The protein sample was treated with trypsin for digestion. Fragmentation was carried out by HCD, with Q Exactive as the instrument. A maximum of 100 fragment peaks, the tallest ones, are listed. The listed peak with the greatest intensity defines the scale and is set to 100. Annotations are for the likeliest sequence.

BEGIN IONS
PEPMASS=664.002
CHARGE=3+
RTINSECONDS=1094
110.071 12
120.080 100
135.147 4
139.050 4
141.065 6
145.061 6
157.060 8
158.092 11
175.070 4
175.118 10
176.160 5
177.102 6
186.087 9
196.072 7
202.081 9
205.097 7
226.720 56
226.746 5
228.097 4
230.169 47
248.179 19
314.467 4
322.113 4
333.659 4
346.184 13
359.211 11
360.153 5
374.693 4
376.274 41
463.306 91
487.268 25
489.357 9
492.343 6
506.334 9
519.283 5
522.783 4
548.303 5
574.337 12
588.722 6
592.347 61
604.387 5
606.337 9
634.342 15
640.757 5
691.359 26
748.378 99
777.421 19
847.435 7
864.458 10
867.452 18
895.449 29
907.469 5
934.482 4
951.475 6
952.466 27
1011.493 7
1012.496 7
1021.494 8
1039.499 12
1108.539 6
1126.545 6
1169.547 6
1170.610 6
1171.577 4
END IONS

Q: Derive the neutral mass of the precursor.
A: 1988.984 Da, which is the difference m/z − 1.00728 multiplied by 3.

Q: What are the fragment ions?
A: {"376.274": "y_1", "463.306": "y_2", "592.347": "y_3", "777.421": "y_5", "864.458": "y_6", "359.211": "b_1", "487.268": "b_2", "634.342": "b_3", "691.359": "b_4", "748.378": "b_5", "895.449": "b_6", "952.466": "b_7", "1039.499": "b_8", "574.337": "y_3-H2O", "847.435": "y_6-NH3", "1021.494": "b_8-H2O", "606.337": "a_3", "867.452": "a_6", "1011.493": "a_8", "145.061": "internal GS", "157.060": "internal SS-H2O", "158.092": "internal NA-CO", "175.070": "internal SS", "177.102": "internal FG-CO", "186.087": "internal NA", "202.081": "internal SN", "205.097": "internal FG", "360.153": "internal SSNA", "120.080": "imm(F)", "230.169": "cleaved tag", "1012.496": "a_8 isotope"}

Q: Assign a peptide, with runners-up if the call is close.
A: [TMT6plex]-EQFGGFGSSSNAESK[TMT6plex]
Confidence in the match: 99%

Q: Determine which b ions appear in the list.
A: b1, b2, b3, b4, b5, b6, b7 and b8.

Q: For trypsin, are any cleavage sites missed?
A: It has none.